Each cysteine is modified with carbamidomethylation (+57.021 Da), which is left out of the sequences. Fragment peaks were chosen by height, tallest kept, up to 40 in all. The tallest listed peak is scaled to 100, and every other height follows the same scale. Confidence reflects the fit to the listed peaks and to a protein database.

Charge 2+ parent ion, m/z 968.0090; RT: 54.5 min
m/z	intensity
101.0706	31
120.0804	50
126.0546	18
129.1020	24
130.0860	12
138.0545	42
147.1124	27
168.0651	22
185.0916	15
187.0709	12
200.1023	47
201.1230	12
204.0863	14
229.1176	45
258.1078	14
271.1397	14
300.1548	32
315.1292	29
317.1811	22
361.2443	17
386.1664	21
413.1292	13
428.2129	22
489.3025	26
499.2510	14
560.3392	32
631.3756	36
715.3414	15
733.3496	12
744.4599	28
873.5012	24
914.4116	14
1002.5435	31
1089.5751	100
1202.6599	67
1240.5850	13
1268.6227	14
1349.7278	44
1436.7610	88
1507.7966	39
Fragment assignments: 147.1124 y1+ +K, 361.2443 y3+ +TI, 489.3025 y4+ +Q, 560.3392 y5+ +A, 631.3756 y6+ +A, 744.4599 y7+ +L, 873.5012 y8+ +E, 1002.5435 y9+ +E, 1089.5751 y10+ +S, 1202.6599 y11+ +L, 1349.7278 y12+ +F, 1436.7610 y13+ +S, 1507.7966 y14+ +A, 229.1176 b2+ +LD, 300.1548 b3+ +A, 428.2129 b4+ +Q, 499.2510 b5+ +A, 733.3496 b7+ +SF, 129.1020 y1-H2O+, 130.0860 y1-NH3+, 715.3414 b7-H2O+, 201.1230 a2+, 187.0709 int. DA, 200.1023 int. AQ, 271.1397 int. AQA, 315.1292 int. DAQ, 386.1664 int. DAQA, 101.0706 imm Q, 120.0804 imm F
Possible peptides:
* LDAQASFLSEELAAQTIK [99%]
Modifications: none
Elemental formula: C85H139N21O30
Share of listed intensity explained: 83%
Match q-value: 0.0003
Protein: Inter-alpha-trypsin inhibitor heavy chain H1 (Itih1, Q61702)
Protein's organism: Mus musculus

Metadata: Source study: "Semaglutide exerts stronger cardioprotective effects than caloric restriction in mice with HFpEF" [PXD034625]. The sample analysed here came from Mus musculus. The sample: material: blood plasma. The protein sample was treated with trypsin for digestion. Fragment ions were generated by HCD.